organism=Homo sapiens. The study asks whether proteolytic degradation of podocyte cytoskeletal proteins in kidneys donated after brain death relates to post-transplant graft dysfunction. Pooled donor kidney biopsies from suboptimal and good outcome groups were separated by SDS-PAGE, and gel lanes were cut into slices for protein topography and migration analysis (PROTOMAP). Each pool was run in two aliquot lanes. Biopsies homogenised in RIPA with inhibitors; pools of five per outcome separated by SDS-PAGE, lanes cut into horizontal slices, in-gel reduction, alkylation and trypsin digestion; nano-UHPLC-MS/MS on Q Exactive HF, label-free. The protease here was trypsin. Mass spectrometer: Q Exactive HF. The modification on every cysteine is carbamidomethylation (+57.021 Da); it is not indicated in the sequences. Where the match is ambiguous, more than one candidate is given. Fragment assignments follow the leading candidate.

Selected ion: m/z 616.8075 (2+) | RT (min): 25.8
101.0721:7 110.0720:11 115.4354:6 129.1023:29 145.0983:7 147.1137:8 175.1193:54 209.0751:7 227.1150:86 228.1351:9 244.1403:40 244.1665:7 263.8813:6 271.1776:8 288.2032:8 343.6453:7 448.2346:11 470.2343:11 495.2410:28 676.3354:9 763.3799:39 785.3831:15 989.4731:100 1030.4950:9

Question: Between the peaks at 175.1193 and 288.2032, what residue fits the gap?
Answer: The two peaks differ by 113.0839; this matches leucine or isoleucine (L/I), residue mass 113.0841.

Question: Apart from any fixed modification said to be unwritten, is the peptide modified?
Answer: No, there is none to report.

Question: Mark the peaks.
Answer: 175.12 = y1; 227.12 = b2-NH3; 244.14 = b2; 271.18 = y2-NH3; 288.20 = y2; 448.23 = y3; 470.23 = b4; 495.24 = y8^2; 763.38 = y6; 785.38 = b7; 989.47 = y8

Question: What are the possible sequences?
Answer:
#1 SRPESVECIR	99%

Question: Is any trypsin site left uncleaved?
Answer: Missed cleavages: none.